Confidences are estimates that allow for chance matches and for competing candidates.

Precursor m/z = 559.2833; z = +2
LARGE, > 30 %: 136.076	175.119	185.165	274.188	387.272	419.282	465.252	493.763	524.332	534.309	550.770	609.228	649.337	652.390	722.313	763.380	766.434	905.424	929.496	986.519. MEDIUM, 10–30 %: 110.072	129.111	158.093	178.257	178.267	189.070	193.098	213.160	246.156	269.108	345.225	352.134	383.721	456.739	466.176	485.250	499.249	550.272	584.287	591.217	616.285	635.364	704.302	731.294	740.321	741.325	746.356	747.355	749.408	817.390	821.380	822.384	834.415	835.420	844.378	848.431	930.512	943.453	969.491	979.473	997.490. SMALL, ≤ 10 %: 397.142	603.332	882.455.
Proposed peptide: MGYNQHLVR
Match probability: 0.99
Alternatives: -
Modified residues: none; Monoisotopic mass: 1116.5498 Da; Precursor error: +2.0 ppm; Intensity explained: 60%; Backbone bonds with an ion: 8 of 8; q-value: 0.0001; Protein's organism: Rhizobium etli; Residues the ladder does not order: none
Fragment assignments: 110.072 Imm-H, 136.076 Imm-Y, 158.093 y(1)-NH3, 175.119 y(1), 185.165 int. LV-CO, 189.070 b(2), 213.160 int. LV, 274.188 y(2), 352.134 b(3), 383.721 y(6)++, 387.272 y(3), 456.739 y(7)-NH3++, 465.252 y(7)++, 466.176 b(4), 485.250 y(8)-NH3++, 493.763 y(8)++, 524.332 y(4), 550.770 prec-NH3++, 635.364 y(5)-NH3, 652.390 y(5), 731.294 b(6), 749.408 y(6)-NH3, 766.434 y(6), 844.378 b(7), 929.496 y(7), 943.453 b(8), 969.491 y(8)-NH3, 986.519 y(8)

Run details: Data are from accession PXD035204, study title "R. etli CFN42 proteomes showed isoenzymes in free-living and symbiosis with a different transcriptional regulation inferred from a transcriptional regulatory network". The sample was taken from Rhizobium etli CFN 42. Experimental condition: strain: CFN42; material: free-living cells; setting: free-living culture; time: 6 h growth; medium: minimal medium with ammonium chloride and succinate. Digest: trypsin. These are HCD spectra acquired on LTQ.